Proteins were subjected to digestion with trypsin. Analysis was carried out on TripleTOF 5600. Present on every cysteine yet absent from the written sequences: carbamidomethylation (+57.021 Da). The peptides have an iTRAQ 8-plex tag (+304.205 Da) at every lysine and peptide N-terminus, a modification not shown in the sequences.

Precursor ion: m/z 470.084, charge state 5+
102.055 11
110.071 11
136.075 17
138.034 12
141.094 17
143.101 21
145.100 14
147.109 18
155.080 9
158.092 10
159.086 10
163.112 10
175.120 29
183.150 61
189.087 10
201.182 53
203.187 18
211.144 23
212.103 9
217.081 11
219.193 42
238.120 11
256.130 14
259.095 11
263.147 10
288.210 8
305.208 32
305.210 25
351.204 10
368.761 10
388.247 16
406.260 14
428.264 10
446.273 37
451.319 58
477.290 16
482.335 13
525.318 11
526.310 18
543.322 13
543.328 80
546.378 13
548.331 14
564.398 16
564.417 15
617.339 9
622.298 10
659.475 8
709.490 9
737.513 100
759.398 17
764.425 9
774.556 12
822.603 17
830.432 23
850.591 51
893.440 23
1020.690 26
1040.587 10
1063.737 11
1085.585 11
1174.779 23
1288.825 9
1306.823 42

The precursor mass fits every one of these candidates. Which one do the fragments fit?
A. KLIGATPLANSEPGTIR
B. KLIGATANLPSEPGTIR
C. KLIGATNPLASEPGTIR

C - KLIGATNPLASEPGTIR. Matched b and y ion counts: 9 for A, 9 for B and 12 for C.

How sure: firm
Assigned peaks: 737.513 -> b(1)+, 850.591 -> b(2)+, 1306.823 -> b(7)+, 446.273 -> y(4)+, 175.120 -> y(1)+, 1020.690 -> b(4)+, 305.210 -> whole tag, 1174.779 -> b(6)-H2O+, 830.432 -> y(8)+, 822.603 -> a(2)+, 759.398 -> y(7)+, 256.130 -> internal-PGT, 543.322 -> y(5)+, 482.335 -> b(3)++, 546.378 -> b(5)++, 238.120 -> internal-PGT-H2O, 102.055 -> imm E, 525.318 -> y(5)-H2O+, 1040.587 -> y(10)+, 158.092 -> y(1)-NH3+, 428.264 -> y(4)-H2O+, 1288.825 -> b(7)-H2O+